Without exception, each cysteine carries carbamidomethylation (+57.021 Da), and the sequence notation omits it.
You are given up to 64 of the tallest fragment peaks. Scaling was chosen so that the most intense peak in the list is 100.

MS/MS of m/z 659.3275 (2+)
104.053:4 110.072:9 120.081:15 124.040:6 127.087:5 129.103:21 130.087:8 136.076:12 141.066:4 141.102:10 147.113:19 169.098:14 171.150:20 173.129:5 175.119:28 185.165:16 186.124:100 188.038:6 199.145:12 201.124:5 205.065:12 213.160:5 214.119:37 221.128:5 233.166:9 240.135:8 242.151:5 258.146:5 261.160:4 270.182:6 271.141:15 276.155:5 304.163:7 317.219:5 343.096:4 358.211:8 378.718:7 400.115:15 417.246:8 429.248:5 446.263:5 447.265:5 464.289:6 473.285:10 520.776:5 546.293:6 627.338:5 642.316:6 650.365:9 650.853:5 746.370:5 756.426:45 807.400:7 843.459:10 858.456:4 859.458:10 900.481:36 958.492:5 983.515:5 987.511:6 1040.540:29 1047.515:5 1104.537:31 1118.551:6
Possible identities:
1. NVGM[Oxidation]GSPLEIER (high, 99%)
PTMs: oxidation on M4 | Calculated mass: 1316.6395 Da | Error: +0.8 ppm | Bond coverage: 9 of 11 | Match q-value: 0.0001 | Neutral mass: 1316.640 Da | Stretches of unproven order: N1-V2, P7-L8
What each peak is: 175.119 [y1+ +R], 304.163 [y2+ +E], 417.246 [y3+ +I], 546.293 [y4+ +E], 756.426 [y6+ +PL], 378.718 [y6++], 843.459 [y7+ +S], 900.481 [y8+ +G], 1047.515 [y9+ +M[Oxidation]], 1104.537 [y10+ +G], 214.119 [b2+ +NV], 271.141 [b3+ +G], 983.515 [y9-CH4SO+], 1040.540 [y10-CH4SO+], 186.124 [a2+], 205.065 [int GM[Oxidation]], 104.053 [imm M]

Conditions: The peptides result from digestion with trypsin. Recorded with HCD fragmentation (instrument: Q Exactive HF-X).